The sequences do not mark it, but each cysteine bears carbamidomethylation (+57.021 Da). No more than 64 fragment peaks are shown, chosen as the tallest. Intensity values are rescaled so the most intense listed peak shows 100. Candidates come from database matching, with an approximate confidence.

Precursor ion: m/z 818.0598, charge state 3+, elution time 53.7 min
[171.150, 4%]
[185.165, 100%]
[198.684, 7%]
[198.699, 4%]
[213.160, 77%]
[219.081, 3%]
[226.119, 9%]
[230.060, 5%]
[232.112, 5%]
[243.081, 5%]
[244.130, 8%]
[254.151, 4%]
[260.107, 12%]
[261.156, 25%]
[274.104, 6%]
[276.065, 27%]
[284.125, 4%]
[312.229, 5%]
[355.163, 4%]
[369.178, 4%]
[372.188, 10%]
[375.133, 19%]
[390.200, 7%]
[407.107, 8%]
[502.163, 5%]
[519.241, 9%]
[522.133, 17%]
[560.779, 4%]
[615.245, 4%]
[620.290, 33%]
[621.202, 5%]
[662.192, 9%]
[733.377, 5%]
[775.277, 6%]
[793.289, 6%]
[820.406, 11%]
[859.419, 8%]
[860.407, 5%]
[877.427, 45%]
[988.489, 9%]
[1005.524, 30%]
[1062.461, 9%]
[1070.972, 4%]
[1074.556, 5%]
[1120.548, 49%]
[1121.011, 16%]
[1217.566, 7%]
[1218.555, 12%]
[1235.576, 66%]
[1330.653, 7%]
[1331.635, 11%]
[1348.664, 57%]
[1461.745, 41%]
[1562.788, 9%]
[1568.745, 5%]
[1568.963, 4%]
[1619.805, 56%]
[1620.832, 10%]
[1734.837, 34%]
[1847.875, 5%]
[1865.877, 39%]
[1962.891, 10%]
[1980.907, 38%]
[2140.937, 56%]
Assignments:
| m/z | ion |
|---|---|
| 185.165 | a2 |
| 213.160 | b2 |
| 232.112 | internal VC-CO |
| 244.130 | y2-NH3 |
| 260.107 | internal VC |
| 261.156 | y2 |
| 274.104 | internal DGT |
| 276.065 | internal CD |
| 312.229 | b3 |
| 372.188 | y3-H2O |
| 375.133 | internal VCD |
| 390.200 | y3 |
| 407.107 | internal CDM |
| 519.241 | y4 |
| 522.133 | internal CDMD |
| 560.779 | y10 2+ |
| 620.290 | y5 |
| 733.377 | y6 |
| 820.406 | y7 |
| 859.419 | y8-H2O |
| 860.407 | b16 2+ |
| 877.427 | y8 |
| 988.489 | y9-NH3 |
| 1005.524 | y9 |
| 1062.461 | y19-NH3 2+ |
| 1070.972 | y19 2+ |
| 1120.548 | y10 |
| 1217.566 | y11-H2O |
| 1218.555 | y11-NH3 |
| 1235.576 | y11 |
| 1330.653 | y12-H2O |
| 1331.635 | y12-NH3 |
| 1348.664 | y12 |
| 1461.745 | y13 |
| 1562.788 | y14 |
| 1619.805 | y15 |
| 1734.837 | y16 |
| 1847.875 | y17-H2O |
| 1865.877 | y17 |
| 1962.891 | y18-H2O |
| 1980.907 | y18 |
| 2140.937 | y19 |
Call: LVVCDMDGTLLDDKGSITEENK [confident, 99%]
Molecular formula: C101H170N26O40S2
Error: +2.7 ppm
Intensity explained: 89%
Cleavages seen: 19 of 21
From protein: Cof-like hydrolase (FUT82_11570, A0A0B7GVP6)
Location: 8-29
Neutral mass: 2451.158 Da

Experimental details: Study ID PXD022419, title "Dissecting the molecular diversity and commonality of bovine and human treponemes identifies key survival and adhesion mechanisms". enzyme=trypsin. Recorded on Q Exactive.